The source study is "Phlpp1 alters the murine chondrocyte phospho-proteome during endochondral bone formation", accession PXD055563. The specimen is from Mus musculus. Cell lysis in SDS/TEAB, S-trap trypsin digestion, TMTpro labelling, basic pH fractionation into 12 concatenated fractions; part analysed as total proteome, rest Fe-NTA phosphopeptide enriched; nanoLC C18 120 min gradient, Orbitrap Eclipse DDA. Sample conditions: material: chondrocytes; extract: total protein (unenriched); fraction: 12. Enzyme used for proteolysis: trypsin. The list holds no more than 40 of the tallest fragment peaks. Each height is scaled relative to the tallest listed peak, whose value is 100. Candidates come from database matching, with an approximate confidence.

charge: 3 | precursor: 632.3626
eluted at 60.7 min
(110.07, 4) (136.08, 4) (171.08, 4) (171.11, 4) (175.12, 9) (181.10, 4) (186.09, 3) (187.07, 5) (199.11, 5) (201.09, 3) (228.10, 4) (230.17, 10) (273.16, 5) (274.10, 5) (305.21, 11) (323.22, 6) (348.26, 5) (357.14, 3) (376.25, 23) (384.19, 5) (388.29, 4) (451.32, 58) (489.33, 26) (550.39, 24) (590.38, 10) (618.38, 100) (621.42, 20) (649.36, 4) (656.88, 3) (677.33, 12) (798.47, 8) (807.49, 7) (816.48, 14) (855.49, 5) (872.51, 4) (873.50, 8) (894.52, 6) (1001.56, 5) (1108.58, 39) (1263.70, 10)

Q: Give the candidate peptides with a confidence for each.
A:
* [+304.2071]-ALEPTGQSGEAVK[+304.2071] (prob. 0.99)

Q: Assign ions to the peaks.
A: internal AV = 171.11, internal PT-18 = 181.10, internal GQ = 186.09, internal GE = 187.07, internal PT = 199.11, internal EA = 201.09, internal SGE = 274.10, tag ion = 305.21, a1 = 348.26, b1 = 376.25, internal PTGQ = 384.19, y1 = 451.32, b2 = 489.33, y2 = 550.39, a3 = 590.38, b3 = 618.38, y3 = 621.42, b5-18 = 798.47, y5 = 807.49, b5 = 816.48, b6-18 = 855.49, b6 = 873.50, y6 = 894.52, b7 = 1001.56

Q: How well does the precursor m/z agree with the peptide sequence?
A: The calculated value is m/z 632.3625, and the resulting error is +0.1 ppm.

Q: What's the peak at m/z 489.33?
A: The identity of the m/z 489.33 peak is b2: the first 2 residues (AL), charge 1+.

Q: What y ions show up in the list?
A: y1, y2, y3, y5 and y6.